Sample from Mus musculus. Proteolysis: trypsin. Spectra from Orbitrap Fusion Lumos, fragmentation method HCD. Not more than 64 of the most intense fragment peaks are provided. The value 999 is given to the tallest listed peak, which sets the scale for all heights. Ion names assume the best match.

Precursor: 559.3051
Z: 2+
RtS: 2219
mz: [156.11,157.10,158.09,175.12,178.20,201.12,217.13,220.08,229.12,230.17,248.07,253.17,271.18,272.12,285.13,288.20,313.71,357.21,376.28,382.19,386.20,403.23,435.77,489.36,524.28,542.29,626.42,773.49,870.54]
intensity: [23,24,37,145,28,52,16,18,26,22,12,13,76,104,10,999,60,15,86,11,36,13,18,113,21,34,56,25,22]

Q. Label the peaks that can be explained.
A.
220.08  a2
230.17  cleaved tag
248.07  b2
376.28  y1
435.77  y5^2
489.36  y2
626.42  y3
773.49  y4
870.54  y5

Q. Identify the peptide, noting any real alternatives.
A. C[+57.0215]SPFHLK[+229.1629] (0.99)